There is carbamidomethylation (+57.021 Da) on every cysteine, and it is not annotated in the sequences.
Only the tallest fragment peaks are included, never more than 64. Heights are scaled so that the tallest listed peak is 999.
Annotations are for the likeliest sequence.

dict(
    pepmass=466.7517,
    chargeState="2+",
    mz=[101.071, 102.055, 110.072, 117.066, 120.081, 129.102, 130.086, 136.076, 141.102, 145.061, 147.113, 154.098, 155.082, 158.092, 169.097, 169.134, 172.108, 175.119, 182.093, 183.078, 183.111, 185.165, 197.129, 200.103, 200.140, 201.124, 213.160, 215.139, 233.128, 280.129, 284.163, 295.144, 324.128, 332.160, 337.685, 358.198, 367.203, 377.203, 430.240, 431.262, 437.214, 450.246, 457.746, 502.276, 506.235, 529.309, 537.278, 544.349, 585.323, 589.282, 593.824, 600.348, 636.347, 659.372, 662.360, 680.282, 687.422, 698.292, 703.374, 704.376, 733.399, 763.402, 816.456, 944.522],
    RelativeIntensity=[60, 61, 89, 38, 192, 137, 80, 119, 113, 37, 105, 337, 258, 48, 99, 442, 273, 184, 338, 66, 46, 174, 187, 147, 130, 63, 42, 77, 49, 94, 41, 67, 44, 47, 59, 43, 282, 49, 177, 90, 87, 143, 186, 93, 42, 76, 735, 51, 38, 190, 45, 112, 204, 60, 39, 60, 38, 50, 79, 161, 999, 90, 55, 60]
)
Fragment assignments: {"175.119": "y1", "450.246": "y4", "537.278": "y5", "636.347": "y6", "733.399": "y7", "367.203": "y7 2+", "200.103": "b2", "158.092": "y1-NH3", "358.198": "y7-H2O 2+", "182.093": "b2-H2O", "183.078": "b2-NH3", "280.129": "b3-NH3", "101.071": "a1", "172.108": "a2", "457.746": "precursor-H2O 2+", "117.066": "SG-CO internal", "141.102": "AP-CO internal", "145.061": "SG internal", "169.097": "AP internal", "169.134": "PV-CO internal", "197.129": "PV internal", "284.163": "PVS internal", "120.081": "immonium F"}
Rank 1: QAPVSGFAR (0.99)
Mods: none
Monoisotopic mass: 931.4876 Da
Mass error: +1.4 ppm
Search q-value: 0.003
Protein: Large ribosomal subunit protein uL10 (rplJ, Q2SU17)
Position in protein: 143-151
Protein's organism: Burkholderia thailandensis
Observed mass: 931.489 Da
Residues whose order the peaks leave open: Q1-A2, G6-A8

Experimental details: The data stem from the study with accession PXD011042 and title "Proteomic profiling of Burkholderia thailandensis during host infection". The study's record names Homo sapiens and Burkholderia thailandensis. The study applies BONCAT labelling (azidonorleucine incorporated through an engineered methionyl-tRNA synthetase, then biotin click chemistry and streptavidin enrichment) to Burkholderia thailandensis. It profiles the bacterial proteome during infection of A549 human lung epithelial cells and compares it with bacterial monoculture in LB. Input lysates and enriched eluates were analysed, with three biological replicates per condition for the quantitative comparison. Conditions of this sample: extract: total lysate (input); fraction: gel band 10. Enzyme used for proteolysis: trypsin. Data were collected on Q Exactive.